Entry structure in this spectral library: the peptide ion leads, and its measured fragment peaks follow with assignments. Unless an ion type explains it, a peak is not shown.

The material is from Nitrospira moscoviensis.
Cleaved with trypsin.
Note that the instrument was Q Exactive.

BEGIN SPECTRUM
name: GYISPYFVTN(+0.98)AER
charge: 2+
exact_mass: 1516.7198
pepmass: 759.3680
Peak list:
112.088   39 = Imm-R-NH3
120.081   193 = Imm-F
136.076   737 = Imm-Y
157.098   105 = internal-SP-CO
158.093   41 = y1-NH3
173.129   111 = internal-IS-CO
175.120   325 = y1
185.092   168 = internal-SP
193.098   641 = a2
201.124   528 = internal-IS
221.093   477 = b2
233.129   336 = internal-PY-CO
261.124   270 = internal-PY
334.178   158 = b3
348.158   83 = internal-SPY
375.199   999 = y3
408.191   141 = internal-PYF
421.211   127 = b4
472.214   43 = y4-H2O
473.198   44 = y4-NH3
490.228   258 = y4
495.223   43 = internal-SPYF
549.263   55 = y9(2+)
591.274   245 = y5
690.341   241 = y6
837.413   349 = y7
1000.478   206 = y8
1097.531   536 = y9
1184.561   309 = y10
END SPECTRUM
Match confidence: 0.99

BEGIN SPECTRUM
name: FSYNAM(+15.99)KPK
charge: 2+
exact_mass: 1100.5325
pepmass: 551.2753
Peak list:
84.082   209 = Imm-K-NH3
120.081   999 = Imm-F
129.103   392 = y1-H2O
130.087   50 = y1-NH3
136.076   689 = Imm-Y
147.113   154 = y1
207.113   317 = a2
217.098   40 = b2-H2O
223.109   159 = internal-SY-CO
226.157   49 = y2-H2O
235.109   92 = b2
244.166   192 = y2
251.104   40 = internal-SY
276.138   63 = internal-M(+15.99)K
278.114   57 = internal-YN
349.150   40 = internal-YNA
372.261   62 = y3
519.291   59 = y4
526.336   33 = y5-CH4SO
590.327   75 = y5
704.375   125 = y6
803.444   53 = y7-CH4SO
867.439   51 = y7
END SPECTRUM
Match confidence: 0.99